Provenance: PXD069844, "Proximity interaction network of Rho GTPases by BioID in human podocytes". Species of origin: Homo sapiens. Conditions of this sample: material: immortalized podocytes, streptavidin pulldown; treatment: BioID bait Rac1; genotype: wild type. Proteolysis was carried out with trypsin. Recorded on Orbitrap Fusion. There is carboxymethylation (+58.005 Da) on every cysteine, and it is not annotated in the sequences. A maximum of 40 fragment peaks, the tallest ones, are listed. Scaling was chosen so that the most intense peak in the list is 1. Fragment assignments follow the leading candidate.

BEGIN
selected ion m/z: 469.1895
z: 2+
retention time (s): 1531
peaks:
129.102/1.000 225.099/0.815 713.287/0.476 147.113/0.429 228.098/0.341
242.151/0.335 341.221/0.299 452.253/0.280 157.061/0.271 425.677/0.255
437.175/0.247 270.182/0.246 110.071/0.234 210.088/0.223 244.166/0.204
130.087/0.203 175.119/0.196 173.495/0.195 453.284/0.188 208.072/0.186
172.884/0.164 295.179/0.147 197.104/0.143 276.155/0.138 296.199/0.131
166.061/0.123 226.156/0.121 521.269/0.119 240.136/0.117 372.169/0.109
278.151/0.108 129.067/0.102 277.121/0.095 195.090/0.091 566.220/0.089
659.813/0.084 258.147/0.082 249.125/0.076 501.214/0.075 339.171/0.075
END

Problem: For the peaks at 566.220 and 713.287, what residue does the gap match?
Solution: The gap amounts to 147.067; the matching residue is phenylalanine (F) at residue mass 147.068.

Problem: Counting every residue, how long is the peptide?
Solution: 7 amino acid residues.

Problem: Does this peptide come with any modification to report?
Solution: No, there is none to report.

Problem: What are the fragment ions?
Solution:
ion	m/z
y1 +K	147.113
y2 +E	276.155
y3 +C	437.175
y4 +E	566.220
y5 +F	713.287
y6++ +H	425.677
b2 +SH	225.099
b3 +F	372.169
b4 +E	501.214
y1-H2O	129.102
y1-NH3	130.087
y2-H2O	258.147
a2	197.104
imm. H	110.071

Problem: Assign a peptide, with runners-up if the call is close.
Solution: SHFECEK
P(correct): 0.99

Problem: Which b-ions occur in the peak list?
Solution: b2, b3 and b4.

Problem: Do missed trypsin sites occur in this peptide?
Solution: It has none.

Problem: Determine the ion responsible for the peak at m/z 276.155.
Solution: It is y2 at m/z 276.155: the last 2 residues (EK), charge 1+.